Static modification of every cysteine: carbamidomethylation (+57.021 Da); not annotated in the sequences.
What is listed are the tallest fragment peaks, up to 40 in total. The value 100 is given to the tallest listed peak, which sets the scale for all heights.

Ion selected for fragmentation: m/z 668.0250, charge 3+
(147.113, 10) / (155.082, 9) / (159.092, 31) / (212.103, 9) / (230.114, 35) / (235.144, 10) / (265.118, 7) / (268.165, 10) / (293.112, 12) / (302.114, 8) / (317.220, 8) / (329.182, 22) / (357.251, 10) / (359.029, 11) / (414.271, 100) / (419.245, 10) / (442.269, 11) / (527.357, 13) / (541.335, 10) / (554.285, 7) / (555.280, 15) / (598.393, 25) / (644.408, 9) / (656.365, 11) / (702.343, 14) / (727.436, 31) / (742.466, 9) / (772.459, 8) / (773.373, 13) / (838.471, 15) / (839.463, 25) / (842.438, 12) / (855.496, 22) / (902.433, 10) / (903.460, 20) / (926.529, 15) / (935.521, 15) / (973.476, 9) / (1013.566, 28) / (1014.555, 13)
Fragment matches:
147.113,y1
155.082,int. PG
159.092,imm. W
212.103,b2-H2O
230.114,b2
268.165,int. LPG
302.114,int. DW
317.220,y3
329.182,b3
414.271,y4
419.245,y8-H2O++
442.269,b4
527.357,y5
541.335,b5
598.393,y6
656.365,b6
727.436,y7
838.471,y8-NH3
842.438,b7
855.496,y8
926.529,y9
1013.566,y10
ID: TQVLVDWFSAQEALPGLK
P(correct): 0.99
Mods: none; Share of listed intensity explained: 67%; Bond coverage: 15 of 17; Organism: Segatella baroniae; Order not shown by the fragments: T1-Q2, G16-L17

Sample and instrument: Organism of origin: Segatella baroniae B14. The digestion used trypsin. The spectra come from Q Exactive HF, and fragmentation was by HCD.